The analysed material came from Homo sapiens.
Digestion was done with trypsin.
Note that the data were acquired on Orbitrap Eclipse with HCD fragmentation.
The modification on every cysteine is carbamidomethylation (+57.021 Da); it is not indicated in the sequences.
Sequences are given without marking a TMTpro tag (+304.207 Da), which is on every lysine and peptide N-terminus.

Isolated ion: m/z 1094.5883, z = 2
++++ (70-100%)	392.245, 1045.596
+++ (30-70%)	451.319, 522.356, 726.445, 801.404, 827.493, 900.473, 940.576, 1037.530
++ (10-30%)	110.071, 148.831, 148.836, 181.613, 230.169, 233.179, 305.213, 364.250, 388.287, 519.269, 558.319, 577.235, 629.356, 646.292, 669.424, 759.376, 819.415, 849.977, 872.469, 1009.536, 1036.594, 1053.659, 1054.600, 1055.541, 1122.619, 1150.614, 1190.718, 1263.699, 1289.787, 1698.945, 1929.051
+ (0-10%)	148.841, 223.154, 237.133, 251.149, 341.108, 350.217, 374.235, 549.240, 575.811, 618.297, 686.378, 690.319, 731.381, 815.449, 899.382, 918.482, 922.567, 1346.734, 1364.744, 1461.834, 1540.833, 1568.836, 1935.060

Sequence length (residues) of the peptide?
15 residues.

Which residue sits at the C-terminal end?
Lysine, written K.

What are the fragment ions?
| m/z | ion |
|---|---|
| 451.319 | y1 |
| 522.356 | y2 |
| 669.424 | y3 |
| 726.445 | y4 |
| 827.493 | y5 |
| 940.576 | y6 |
| 1053.659 | y7 |
| 1190.718 | y8 |
| 1289.787 | y9 |
| 1461.834 | y11 |
| 392.245 | b1 |
| 899.382 | b6 |
| 922.567 | y6-H2O |
| 1698.945 | y14-H3PO4 |
| 849.977 | y14-H3PO4 2+ |
| 558.319 | b3-H3PO4 |
| 629.356 | b4-H3PO4 |
| 686.378 | b5-H3PO4 |
| 801.404 | b6-H3PO4 |
| 900.473 | b7-H3PO4 |
| 1037.530 | b8-H3PO4 |
| 519.269 | b8-H3PO4 2+ |
| 1150.614 | b9-H3PO4 |
| 575.811 | b9-H3PO4 2+ |
| 1263.699 | b10-H3PO4 |
| 1364.744 | b11-H3PO4 |
| 1568.836 | b13-H3PO4 |
| 364.250 | a1 |
| 1045.596 | prec-H3PO4 2+ |
| 223.154 | internal HI-CO |
| 237.133 | internal VH |
| 251.149 | internal HI |
| 350.217 | internal VHI |
| 110.071 | imm. H |
| 305.213 | intact tag |

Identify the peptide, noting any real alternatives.
SPS[+79.9663]AGDVHILTGFAK
Match probability: 0.98

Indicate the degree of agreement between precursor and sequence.
Theory gives m/z 1094.5866; the error is then +1.6 ppm.

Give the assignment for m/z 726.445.
At m/z 726.445 the ion is y4, which denotes the last 4 residues (GFAK), charge 1+.